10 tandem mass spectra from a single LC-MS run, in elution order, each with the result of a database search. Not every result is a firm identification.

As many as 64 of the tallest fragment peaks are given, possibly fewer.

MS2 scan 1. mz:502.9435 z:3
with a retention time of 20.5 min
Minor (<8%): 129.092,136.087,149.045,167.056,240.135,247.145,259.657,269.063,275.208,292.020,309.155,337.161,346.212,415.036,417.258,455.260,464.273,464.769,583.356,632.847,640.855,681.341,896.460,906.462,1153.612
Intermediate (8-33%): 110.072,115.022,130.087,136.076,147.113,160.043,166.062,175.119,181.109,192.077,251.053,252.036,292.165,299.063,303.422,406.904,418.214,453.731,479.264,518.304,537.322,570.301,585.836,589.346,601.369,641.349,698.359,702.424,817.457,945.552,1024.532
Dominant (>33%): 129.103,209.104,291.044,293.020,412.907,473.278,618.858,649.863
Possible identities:
#1 AHQAIRNDPTQKK | 0.90
PTMs: none | Calculated monoisotopic mass: 1505.8063 Da | Order not shown by the fragments: A4-D8, P9-Q11
Assigned peaks: 110.072 -> H immonium, 129.103 -> y1-H2O, 130.087 -> y1-NH3, 147.113 -> y1, 181.109 -> a2, 209.104 -> b2, 275.208 -> y2, 337.161 -> b3, 453.731 -> b8²⁺, 455.260 -> PTQK internal, 479.264 -> y12³⁺, 583.356 -> y5-H2O, 585.836 -> y10²⁺, 601.369 -> y5, 640.855 -> y11-H2O²⁺, 641.349 -> y11-NH3²⁺, 649.863 -> y11²⁺, 906.462 -> b8

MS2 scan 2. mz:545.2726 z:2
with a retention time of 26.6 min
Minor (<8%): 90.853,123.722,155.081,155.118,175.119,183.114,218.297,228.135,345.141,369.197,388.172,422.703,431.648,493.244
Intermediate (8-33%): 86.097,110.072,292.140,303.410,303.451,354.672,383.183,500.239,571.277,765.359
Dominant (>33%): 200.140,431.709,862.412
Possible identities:
#1 NLPGHAMGHR | 0.99
PTMs: none | Calculated monoisotopic mass: 1088.5298 Da | Order not shown by the fragments: N1-L2, G8-H9
Assigned peaks: 86.097 -> L/I immonium, 110.072 -> H immonium, 155.081 -> PG internal, 175.119 -> y1, 200.140 -> a2, 228.135 -> b2, 292.140 -> PGH internal, 354.672 -> y6²⁺, 369.197 -> y3, 383.183 -> y7²⁺, 431.709 -> y8²⁺, 500.239 -> y4, 571.277 -> y5, 765.359 -> y7, 862.412 -> y8

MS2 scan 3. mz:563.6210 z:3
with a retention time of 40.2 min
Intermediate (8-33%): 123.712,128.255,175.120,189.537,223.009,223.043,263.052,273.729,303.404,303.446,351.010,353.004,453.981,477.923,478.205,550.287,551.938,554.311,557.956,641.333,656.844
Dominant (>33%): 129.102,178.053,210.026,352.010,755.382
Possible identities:
#1 (-17.03)-QQHTLGASKNSHLER | 0.90
PTMs: cyclisation to pyroglutamate on the N-terminus | Calculated monoisotopic mass: 1687.8390 Da | Order not shown by the fragments: Q1-H3, L5-K9, H12-E14
Assigned peaks: 175.120 -> y1, 478.205 -> b4, 554.311 -> y4, 557.956 -> prec-NH3³⁺, 641.333 -> y5, 656.844 -> y12²⁺, 755.382 -> y6

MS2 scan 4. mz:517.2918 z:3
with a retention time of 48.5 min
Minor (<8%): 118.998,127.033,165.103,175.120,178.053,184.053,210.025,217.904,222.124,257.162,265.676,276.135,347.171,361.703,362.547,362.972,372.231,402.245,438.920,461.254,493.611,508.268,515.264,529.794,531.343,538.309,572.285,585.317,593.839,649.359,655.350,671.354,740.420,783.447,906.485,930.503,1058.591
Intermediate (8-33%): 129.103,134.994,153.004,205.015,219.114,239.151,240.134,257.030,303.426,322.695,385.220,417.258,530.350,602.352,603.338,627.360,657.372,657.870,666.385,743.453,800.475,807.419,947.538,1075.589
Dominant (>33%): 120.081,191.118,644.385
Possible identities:
#1 AFQKQFGVNLNRK | 0.99
PTMs: none | Calculated monoisotopic mass: 1548.8525 Da | Order not shown by the fragments: N11-K13
Assigned peaks: 120.081 -> F immonium, 129.103 -> y1-H2O, 191.118 -> a2, 219.114 -> b2, 257.162 -> y4-NH3²⁺, 265.676 -> y4²⁺, 276.135 -> FQ internal, 322.695 -> y5²⁺, 347.171 -> b3, 372.231 -> y6²⁺, 385.220 -> QKQ internal, 417.258 -> y3, 461.254 -> KQFG internal, 493.611 -> y12³⁺, 529.794 -> y9-NH3²⁺, 530.350 -> y4, 538.309 -> y9²⁺, 585.317 -> b5-H2O, 593.839 -> y10-NH3²⁺, 602.352 -> y10²⁺, 627.360 -> y5-NH3, 644.385 -> y5, 657.870 -> y11-NH3²⁺, 666.385 -> y11²⁺, 743.453 -> y6, 783.447 -> y7-NH3, 800.475 -> y7, 807.419 -> b7, 906.485 -> b8, 930.503 -> y8-NH3, 947.538 -> y8, 1058.591 -> y9-NH3, 1075.589 -> y9

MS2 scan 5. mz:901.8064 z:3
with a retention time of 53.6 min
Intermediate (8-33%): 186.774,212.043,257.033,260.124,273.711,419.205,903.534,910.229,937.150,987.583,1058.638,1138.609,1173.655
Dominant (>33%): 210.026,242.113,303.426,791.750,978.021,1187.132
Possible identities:
#1 STAAPPSHPPTQQMVDASIKNLKER | 0.90
PTMs: none | Calculated monoisotopic mass: 2702.3810 Da | Order not shown by the fragments: S1-A3, P6-H8, P9-V15, S18-R25
Assigned peaks: 242.113 -> b3-H2O, 260.124 -> b3, 419.205 -> PPSH internal, 978.021 -> y17²⁺, 987.583 -> y8, 1058.638 -> y9, 1138.609 -> y20²⁺, 1173.655 -> y10, 1187.132 -> y21²⁺

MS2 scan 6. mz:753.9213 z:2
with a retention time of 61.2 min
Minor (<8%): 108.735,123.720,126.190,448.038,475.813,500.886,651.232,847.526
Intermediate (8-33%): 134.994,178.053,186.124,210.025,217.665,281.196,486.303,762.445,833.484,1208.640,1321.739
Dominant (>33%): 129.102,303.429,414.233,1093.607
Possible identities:
#1 GKLDPYAYIPLTR | 0.99
PTMs: none | Calculated monoisotopic mass: 1505.8242 Da | Order not shown by the fragments: G1-K2, P5-Y6, Y8-I9, P10-R13
Assigned peaks: 186.124 -> b2, 281.196 -> b3-H2O, 414.233 -> b4, 486.303 -> y4, 762.445 -> y6, 833.484 -> y7, 1093.607 -> y9, 1208.640 -> y10, 1321.739 -> y11

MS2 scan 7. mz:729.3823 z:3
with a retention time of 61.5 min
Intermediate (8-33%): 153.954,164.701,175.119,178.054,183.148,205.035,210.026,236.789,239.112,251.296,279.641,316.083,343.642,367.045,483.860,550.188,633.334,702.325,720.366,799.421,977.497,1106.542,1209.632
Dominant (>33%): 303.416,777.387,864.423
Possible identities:
#1 LKAEDLEPIAELSGSSNLGSR | 0.90
PTMs: none | Calculated monoisotopic mass: 2185.1226 Da | Order not shown by the fragments: L1-E7, P8-A10, S16-S20
Assigned peaks: 175.119 -> y1, 633.334 -> y6, 720.366 -> y7, 777.387 -> y8, 799.421 -> b7, 864.423 -> y9, 977.497 -> y10, 1106.542 -> y11, 1209.632 -> b11

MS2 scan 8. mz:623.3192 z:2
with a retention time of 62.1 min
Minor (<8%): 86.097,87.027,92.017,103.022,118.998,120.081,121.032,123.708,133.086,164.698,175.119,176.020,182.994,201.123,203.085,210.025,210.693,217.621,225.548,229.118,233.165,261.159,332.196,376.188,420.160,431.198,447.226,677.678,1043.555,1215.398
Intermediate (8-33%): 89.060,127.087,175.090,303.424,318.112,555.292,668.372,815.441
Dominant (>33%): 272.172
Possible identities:
#1 AMDLFIAPDPR | 0.99
PTMs: none | Calculated monoisotopic mass: 1244.6223 Da | Order not shown by the fragments: A1-M2, A7-D9
Assigned peaks: 86.097 -> L/I immonium, 120.081 -> F immonium, 175.090 -> a2, 175.119 -> y1, 201.123 -> DL-CO internal, 203.085 -> b2, 229.118 -> DL internal, 233.165 -> LF-CO internal, 261.159 -> LF internal, 272.172 -> y2, 318.112 -> b3, 332.196 -> FIA internal, 376.188 -> DLF internal, 431.198 -> b4, 555.292 -> y5, 668.372 -> y6, 815.441 -> y7, 1043.555 -> y9

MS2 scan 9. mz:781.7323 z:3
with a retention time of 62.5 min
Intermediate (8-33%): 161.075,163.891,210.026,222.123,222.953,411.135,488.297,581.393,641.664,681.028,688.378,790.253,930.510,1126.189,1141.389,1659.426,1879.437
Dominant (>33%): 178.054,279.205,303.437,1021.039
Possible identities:
#1 GMNPELERLMELELAEKQGR | 0.60
Assigned peaks: 161.075 -> a2, 488.297 -> y4, 681.028 -> y17³⁺, 688.378 -> y6, 930.510 -> y8, 1021.039 -> y17²⁺

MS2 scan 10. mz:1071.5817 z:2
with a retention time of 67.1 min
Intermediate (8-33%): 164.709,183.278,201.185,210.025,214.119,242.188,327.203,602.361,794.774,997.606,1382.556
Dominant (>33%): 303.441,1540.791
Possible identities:
#1 NVLKFPSDEDLNGAAVALLR | 0.60
Assigned peaks: 214.119 -> b2, 242.188 -> LK internal, 327.203 -> b3, 602.361 -> b5, 997.606 -> y10, 1540.791 -> y15

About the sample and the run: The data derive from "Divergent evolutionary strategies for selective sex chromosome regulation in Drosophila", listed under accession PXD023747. Biological source: Drosophila virilis. FLAG pull-down; on-bead trypsin digestion, reduction, alkylation, desalting; Ultimate 3000 nanoLC, 15 cm ReproSil C18-AQ column, 50-min acetonitrile gradient; Q Exactive HF, data-dependent top-10 acquisition, label-free. Sample details: treatment: FLAG pull-down of MSL2vir-FLAG; extract: anti-FLAG affinity purification, on-bead tryptic digest. The digestion used trypsin. Instrument: Q Exactive HF; fragmentation: HCD.